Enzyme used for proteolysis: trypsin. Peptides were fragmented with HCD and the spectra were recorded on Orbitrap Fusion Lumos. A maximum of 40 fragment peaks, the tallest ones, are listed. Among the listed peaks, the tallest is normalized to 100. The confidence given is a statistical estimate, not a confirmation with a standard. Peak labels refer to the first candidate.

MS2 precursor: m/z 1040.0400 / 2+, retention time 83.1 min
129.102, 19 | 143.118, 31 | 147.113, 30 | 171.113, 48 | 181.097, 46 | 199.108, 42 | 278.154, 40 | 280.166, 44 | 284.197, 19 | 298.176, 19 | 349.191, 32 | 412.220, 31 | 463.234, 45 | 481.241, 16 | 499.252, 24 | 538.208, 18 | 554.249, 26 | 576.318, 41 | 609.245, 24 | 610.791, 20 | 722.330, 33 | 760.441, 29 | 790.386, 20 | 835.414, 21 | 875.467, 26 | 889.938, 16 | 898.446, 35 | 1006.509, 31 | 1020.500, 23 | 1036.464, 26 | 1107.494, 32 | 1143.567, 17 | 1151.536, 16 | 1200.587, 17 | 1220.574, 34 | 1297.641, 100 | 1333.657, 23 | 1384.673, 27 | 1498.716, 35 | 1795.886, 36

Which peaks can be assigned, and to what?
147.11 [y1 +K], 278.15 [y2 +M], 349.19 [y3 +A], 463.23 [y4 +N], 576.32 [y5 +L], 760.44 [y7 +AI], 875.47 [y8 +D], 1006.51 [y9 +M], 1143.57 [y10 +H], 1200.59 [y11 +G], 1297.64 [y12 +P], 1384.67 [y13 +S], 1498.72 [y14 +N], 1795.89 [y17 +PTV], 898.45 [y17^2], 171.11 [b2 +GL], 284.20 [b3 +I], 129.10 [y1-H2O], 790.39 [y15-H2O^2], 889.94 [y17-NH3^2], 143.12 [a2], 181.10 [internal-PT-H2O], 199.11 [internal-PT], 280.17 [internal-PTV-H2O], 298.18 [internal-PTV], 412.22 [internal-PTVN], 499.25 [internal-PTVNS], 538.21 [internal-PGHMD], 609.25 [internal-PGHMDA]

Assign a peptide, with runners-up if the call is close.
GLIPTVNSPGHMDAILNAMK [99%]

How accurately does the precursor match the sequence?
The m/z should be 1040.0399 in theory, so the error is +0.1 ppm.

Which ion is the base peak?
The peak at m/z 1297.641 comes from y12, that is, the last 12 residues (PGHMDAILNAMK), charge 1+.